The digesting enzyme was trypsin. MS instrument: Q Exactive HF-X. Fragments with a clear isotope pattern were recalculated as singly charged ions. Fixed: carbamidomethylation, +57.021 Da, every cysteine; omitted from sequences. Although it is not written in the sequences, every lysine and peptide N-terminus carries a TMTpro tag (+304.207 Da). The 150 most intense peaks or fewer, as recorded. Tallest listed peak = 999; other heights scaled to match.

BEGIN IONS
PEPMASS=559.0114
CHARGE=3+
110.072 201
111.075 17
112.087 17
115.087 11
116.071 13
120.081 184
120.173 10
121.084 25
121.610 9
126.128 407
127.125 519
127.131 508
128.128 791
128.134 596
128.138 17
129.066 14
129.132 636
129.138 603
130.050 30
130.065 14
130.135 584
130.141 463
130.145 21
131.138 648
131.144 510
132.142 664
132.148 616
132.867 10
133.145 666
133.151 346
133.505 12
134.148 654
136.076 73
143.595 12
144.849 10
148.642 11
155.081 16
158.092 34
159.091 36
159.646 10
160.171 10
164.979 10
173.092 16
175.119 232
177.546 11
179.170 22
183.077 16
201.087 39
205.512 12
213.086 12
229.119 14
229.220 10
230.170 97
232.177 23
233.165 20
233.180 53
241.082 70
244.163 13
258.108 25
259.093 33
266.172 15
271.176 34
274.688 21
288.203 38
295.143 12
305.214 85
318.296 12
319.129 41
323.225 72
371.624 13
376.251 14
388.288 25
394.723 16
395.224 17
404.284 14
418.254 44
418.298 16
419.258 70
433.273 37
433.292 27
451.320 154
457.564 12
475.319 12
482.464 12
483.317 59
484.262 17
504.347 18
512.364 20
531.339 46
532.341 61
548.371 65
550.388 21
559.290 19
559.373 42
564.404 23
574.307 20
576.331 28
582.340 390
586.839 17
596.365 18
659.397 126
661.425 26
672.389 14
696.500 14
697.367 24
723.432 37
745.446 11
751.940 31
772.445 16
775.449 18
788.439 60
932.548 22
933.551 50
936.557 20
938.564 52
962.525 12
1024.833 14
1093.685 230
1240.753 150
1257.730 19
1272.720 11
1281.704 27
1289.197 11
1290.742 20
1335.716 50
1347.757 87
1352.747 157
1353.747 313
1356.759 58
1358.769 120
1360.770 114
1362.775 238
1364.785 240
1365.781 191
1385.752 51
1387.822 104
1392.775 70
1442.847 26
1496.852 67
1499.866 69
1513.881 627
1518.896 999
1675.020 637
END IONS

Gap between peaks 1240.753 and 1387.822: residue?
Measured gap 147.069 versus residue mass 147.068: a match to phenylalanine (F).

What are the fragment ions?
175.119 is y1 +R, 288.203 is y2 +I, 582.340 is y4 +FF, 697.367 is y5 +D, 433.273 is b1 +Q, 433.292 is b2^2 +K, 1093.685 is b4 +LD, 1240.753 is b5 +F, 1387.822 is b6 +F, 158.092 is y1-17, 271.176 is y2-17, 1675.020 is p, 112.087 is immonium R-17, 120.081 is immonium F, 305.214 is intact tag, 126.128 is tag reporter, 127.125 is tag reporter, 127.131 is tag reporter, 128.128 is tag reporter, 128.134 is tag reporter, 128.138 is tag reporter, 129.132 is tag reporter, 129.138 is tag reporter, 130.135 is tag reporter, 130.141 is tag reporter, 130.145 is tag reporter, 131.138 is tag reporter, 131.144 is tag reporter, 132.142 is tag reporter, 132.148 is tag reporter, 133.145 is tag reporter, 133.151 is tag reporter, 134.148 is tag reporter, 121.084 is immonium F iso1

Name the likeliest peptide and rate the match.
QKLDFFIR (confident, 99%)

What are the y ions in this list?
y1, y2, y4 and y5.

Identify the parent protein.
Protein-L-isoaspartate O-methyltransferase domain-containing protein 2 isoform X1 (PCMTD2, A0A9F5IUC5), residues 123 to 130.

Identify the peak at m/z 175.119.
m/z 175.119 is due to y1, that is, the last residue (R), charge 1+.